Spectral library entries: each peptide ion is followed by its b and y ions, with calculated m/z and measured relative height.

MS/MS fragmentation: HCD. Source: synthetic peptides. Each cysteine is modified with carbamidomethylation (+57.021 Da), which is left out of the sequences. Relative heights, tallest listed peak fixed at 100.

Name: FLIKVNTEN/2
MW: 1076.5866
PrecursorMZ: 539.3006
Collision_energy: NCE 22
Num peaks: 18
133.061 54 y1+
261.160 100 b2+
262.103 8 y2+
363.151 5 y3+
374.244 15 b3+
408.753 4 b7++
465.766 3 y8++
473.274 37 b8++
477.194 6 y4+
502.339 3 b4+
576.262 3 y5+
601.407 9 b5+
704.357 25 y6+
715.450 12 b6+
816.498 20 b7+
817.441 100 y7+
930.525 7 y8+
945.540 73 b8+

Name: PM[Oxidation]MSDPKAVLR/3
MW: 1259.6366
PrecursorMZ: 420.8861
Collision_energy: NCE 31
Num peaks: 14
175.119 16 y1+
245.095 32 b2+
288.203 5 y2+
293.705 11 y5++
342.232 100 y6++
376.136 7 b3+
387.271 13 y3+
458.309 93 y4+
463.168 3 b4+
508.781 3 y9++
578.195 41 b5+
582.299 2 y10++
586.404 42 y5+
683.456 4 y6+

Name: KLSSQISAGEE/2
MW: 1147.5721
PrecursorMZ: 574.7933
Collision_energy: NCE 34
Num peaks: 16
148.060 100 y1+
242.186 4 b2+
277.103 8 y2+
329.218 4 b3+
334.124 11 y3+
372.716 4 b7++
405.162 5 y4+
436.745 2 b9++
492.194 6 y5+
544.309 13 b5+
605.278 2 y6+
657.393 20 b6+
744.425 9 b7+
815.462 11 b8+
872.484 14 b9+
1001.526 11 b10+

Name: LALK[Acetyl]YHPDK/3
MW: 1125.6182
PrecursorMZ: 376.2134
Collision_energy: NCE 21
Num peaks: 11
147.113 4 y1+
185.128 21 b2+
262.140 2 y2+
330.161 2 y5++
359.193 26 y3+
415.214 22 y6++
471.756 100 y7++
496.251 6 y4+
507.274 88 y8++
659.315 24 y5+
829.420 20 y6+

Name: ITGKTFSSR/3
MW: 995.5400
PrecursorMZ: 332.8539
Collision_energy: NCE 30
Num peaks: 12
175.119 13 y1+
215.139 2 b2+
251.155 1 b5++
262.151 6 y2+
349.183 27 y3+
363.201 10 y6++
391.711 11 y7++
442.235 14 y8++
496.251 44 y4+
597.299 100 y5+
725.394 7 y6+
782.416 5 y7+

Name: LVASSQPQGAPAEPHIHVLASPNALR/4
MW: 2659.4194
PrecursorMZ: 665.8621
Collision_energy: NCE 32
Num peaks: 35
175.119 6 y1+
213.160 45 b2+
284.197 9 b3+
285.672 3 y5++
288.203 1 y2+
329.188 3 y6++
359.240 1 y3+
371.229 5 b4+
458.261 2 b5+
539.312 5 y10++
570.336 12 y5+
574.653 16 y16+++
586.320 14 b6+
595.854 3 y11++
617.339 4 y18+++
657.368 12 y6+
664.383 5 y12++
683.372 1 b7+
692.376 22 y20+++
712.910 49 y13++
728.405 17 y7+
777.431 5 y14++
812.950 8 y15++
841.489 23 y8+
861.476 100 y16++
868.452 6 b9+
896.995 5 y17++
925.505 31 y18++
939.489 2 b10+
940.557 13 y9+
989.534 1 y19++
1038.061 20 y20++
1077.616 21 y10+
1190.700 5 y11+
1424.812 5 y13+

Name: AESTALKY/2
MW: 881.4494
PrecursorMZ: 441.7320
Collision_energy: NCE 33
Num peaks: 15
182.081 30 y1+
201.087 90 b2+
288.119 5 b3+
298.176 2 y5++
310.176 100 y2+
351.195 1 b7++
389.167 5 b4+
423.260 23 y3+
460.204 2 b5+
494.297 22 y4+
573.288 1 b6+
595.345 21 y5+
682.377 52 y6+
701.383 2 b7+
811.420 7 y7+